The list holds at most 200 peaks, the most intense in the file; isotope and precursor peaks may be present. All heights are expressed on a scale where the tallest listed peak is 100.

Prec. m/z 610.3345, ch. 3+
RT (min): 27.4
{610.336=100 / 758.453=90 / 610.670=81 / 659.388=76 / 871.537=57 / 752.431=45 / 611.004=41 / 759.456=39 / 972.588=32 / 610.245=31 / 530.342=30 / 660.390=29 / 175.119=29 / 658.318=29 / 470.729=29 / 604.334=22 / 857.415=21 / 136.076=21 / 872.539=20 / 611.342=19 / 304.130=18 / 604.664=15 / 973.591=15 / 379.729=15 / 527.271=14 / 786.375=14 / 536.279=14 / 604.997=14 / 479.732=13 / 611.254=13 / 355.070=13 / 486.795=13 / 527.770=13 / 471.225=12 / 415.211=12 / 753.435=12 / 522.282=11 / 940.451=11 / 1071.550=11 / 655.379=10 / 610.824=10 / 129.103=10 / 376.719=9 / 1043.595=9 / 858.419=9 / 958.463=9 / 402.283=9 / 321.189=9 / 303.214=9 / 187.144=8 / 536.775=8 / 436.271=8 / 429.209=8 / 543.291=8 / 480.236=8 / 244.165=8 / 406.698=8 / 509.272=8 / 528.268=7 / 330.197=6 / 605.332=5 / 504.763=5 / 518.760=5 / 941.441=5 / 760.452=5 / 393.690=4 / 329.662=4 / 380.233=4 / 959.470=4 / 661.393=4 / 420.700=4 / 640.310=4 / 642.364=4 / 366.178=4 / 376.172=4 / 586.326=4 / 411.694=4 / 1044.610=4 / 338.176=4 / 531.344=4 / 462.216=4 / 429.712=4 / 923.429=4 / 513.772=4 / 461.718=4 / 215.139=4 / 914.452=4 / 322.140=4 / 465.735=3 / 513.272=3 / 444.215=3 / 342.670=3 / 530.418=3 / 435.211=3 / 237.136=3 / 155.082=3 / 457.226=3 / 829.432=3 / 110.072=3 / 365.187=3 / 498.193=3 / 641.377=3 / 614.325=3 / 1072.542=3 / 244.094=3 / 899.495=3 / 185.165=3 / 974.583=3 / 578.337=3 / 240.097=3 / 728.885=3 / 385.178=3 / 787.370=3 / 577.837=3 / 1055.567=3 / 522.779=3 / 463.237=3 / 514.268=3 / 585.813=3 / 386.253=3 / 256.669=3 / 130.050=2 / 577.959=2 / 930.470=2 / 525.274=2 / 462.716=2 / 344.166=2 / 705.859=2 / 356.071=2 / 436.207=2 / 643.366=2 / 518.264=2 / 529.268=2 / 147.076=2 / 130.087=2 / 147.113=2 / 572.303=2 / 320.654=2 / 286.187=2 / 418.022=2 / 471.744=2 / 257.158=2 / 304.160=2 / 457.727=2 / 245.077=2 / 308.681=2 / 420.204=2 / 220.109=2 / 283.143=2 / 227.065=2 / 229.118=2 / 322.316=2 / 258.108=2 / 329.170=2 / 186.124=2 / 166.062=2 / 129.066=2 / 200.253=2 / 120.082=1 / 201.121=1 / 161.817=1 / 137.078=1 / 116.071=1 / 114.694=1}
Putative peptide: RKEEDQATLVEQVKR 0.99
Modifications: none; Elemental formula: C76H133N25O27; Calculated mass: 1827.9803 Da; Explained intensity: 70%; Backbone bonds with an ion: 11 of 14; Protein: Serine/Arginine-related protein 53 (RSRC1, Q96IZ7); Observed mass: 1827.982 Da; Order taken from the database: R1-E4
Fragment assignments:
175.119	y1
303.214	y2
402.283	y3
530.342	y4
659.388	y5
330.197	y5++
758.453	y6
379.729	y6++
871.537	y7
436.271	y7++
972.588	y8
486.795	y8++
543.291	b4
658.318	b5
329.662	b5++
786.375	b6
393.690	b6++
857.415	b7
429.209	b7++
958.463	b8
479.732	b8++
1071.550	b9
536.279	b9++
585.813	b10++
286.187	y2-NH3
257.158	y4-NH3++
641.377	y5-H2O
642.364	y5-NH3
321.189	y5-H2O++
577.837	y10-NH3++
525.274	b4-H2O
640.310	b5-H2O
320.654	b5-H2O++
385.178	b6-NH3++
420.204	b7-H2O++
420.700	b7-NH3++
940.451	b8-H2O
941.441	b8-NH3
470.729	b8-H2O++
527.271	b9-H2O++
705.859	b12-NH3++
386.253	a3
930.470	a8
604.334	precursor-H2O+++
610.336	precursor+++
187.144	TL-CO internal
215.139	TL internal
227.065	ED-H2O internal
229.118	VE internal
240.097	EQ-H2O internal
244.094	DQ internal
245.077	ED internal
258.108	EQ internal
380.233	y6++ 13C
429.712	b7++ 13C
480.236	b8++ 13C
527.770	b9-H2O++ 13C
528.268	b9-H2O++ 13C2
531.344	y4 13C
578.337	y10-NH3++ 13C
604.664	precursor-H2O+++ 13C
604.997	precursor-H2O+++ 13C2
605.332	precursor-H2O+++ 13C3
610.670	precursor+++ 13C
611.004	precursor+++ 13C2
611.342	precursor+++ 13C3
643.366	y5-NH3 13C
660.390	y5 13C
661.393	y5 13C2
759.456	y6 13C
858.419	b7 13C
872.539	y7 13C
959.470	b8 13C
973.591	y8 13C
Looks chimeric with: GTYFPPGKEPK, 2+, precursor 610.82. Ions: y1 147.113, y2 244.165, b3 322.140, y6 655.379, y7 752.431, y8 899.495

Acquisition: Species sampled: Homo sapiens. Peptides were generated by digestion with trypsin. Fragmentation was carried out by HCD.